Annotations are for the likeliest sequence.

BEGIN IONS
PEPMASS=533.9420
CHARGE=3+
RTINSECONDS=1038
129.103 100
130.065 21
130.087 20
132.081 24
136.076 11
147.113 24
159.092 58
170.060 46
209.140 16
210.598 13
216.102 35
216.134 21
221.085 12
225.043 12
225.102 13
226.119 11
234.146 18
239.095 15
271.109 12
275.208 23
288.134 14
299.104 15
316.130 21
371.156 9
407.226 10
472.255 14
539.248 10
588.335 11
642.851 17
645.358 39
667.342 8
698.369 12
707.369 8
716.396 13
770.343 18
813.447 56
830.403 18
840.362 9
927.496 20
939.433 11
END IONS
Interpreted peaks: {"147.113": "y1 +K", "275.208": "y2 +K", "588.335": "y5 +PTD", "645.358": "y6 +G", "716.396": "y7 +A", "813.447": "y8 +P", "407.226": "y8++", "927.496": "y9 +N", "642.851": "y13++", "707.369": "y14++ +E", "316.130": "b2 +WE", "129.103": "y1-H2O", "130.087": "y1-NH3", "698.369": "y14-H2O++", "770.343": "b7-NH3", "288.134": "a2", "216.134": "SK internal", "226.119": "PAG internal", "371.156": "GPTD internal", "539.248": "PAGPTD internal", "159.092": "Imm-W"}
Plausible peptides:
* WEAASKNPAGPTDKK: 99%
Backbone bonds with an ion: 9 of 14; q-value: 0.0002; Source protein: Iron-only hydrogenase,electron-transferring subunit HymB-like (CD630_34060, Q180Q4); Protein positions: 207-221; Residues the ladder does not order: A3-K6, P11-D13

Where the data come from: Sample organism: Clostridioides difficile 630. Recorded for this sample: strain: 630; material: spores; extract: total spore proteins, urea 8 M. Protein cleavage by trypsin. Fragmentation: HCD; instrument: Q Exactive HF.